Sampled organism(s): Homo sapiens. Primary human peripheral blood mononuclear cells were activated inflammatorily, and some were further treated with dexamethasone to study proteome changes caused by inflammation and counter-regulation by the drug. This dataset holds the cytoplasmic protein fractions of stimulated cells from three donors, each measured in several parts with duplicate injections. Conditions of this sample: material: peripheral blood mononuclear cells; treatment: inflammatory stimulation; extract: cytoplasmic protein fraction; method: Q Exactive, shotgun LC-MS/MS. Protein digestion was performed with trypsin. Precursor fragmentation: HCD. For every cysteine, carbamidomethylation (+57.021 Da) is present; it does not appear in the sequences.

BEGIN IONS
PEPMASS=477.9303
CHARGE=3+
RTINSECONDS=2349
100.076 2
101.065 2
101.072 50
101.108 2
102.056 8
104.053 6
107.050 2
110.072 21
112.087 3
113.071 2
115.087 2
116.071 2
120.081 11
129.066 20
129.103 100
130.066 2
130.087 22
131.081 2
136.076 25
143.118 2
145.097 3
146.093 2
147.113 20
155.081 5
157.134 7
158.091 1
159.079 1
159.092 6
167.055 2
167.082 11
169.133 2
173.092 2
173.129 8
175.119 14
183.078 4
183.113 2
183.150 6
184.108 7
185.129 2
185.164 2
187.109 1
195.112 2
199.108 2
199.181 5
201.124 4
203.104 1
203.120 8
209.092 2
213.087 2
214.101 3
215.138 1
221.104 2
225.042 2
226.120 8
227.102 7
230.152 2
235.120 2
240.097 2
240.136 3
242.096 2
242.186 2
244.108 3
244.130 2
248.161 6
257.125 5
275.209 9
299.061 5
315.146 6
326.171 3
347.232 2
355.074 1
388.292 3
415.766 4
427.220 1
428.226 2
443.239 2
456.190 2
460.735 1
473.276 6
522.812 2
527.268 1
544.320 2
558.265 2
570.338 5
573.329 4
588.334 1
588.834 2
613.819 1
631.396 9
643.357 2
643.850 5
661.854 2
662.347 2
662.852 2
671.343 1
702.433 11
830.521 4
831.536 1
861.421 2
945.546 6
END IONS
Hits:
- GAQMVDKAGWIKK, probability 0.99
Modified residues: none | Elemental formula: C64H106N18O17S | Calculated mass: 1430.7704 Da | Precursor mass error: -0.9 ppm | Source protein: Pleckstrin homology domain-containing family O member 2 (PLEKHO2, Q8TD55) | Position in protein: 15-27 | Organism: Homo sapiens | Neutral mass: 1430.769 Da
Peaks accounted for: 101.072 a2; 101.108 immonium K; 104.053 immonium M; 129.066 b2; 129.103 y1-H2O; 130.087 y1-NH3; 147.113 y1; 159.092 immonium W; 240.097 b3-NH3; 257.125 b3; 275.209 y2; 315.146 int. AGW; 388.292 y3; 415.766 y7²⁺; 443.239 int. KAGW; 473.276 y8²⁺; 522.812 y9²⁺; 588.334 y10²⁺; 588.834 y10²⁺ iso1; 631.396 y5; 643.357 y11-H2O²⁺; 643.850 y11-NH3²⁺; 702.433 y6; 830.521 y7; 945.546 y8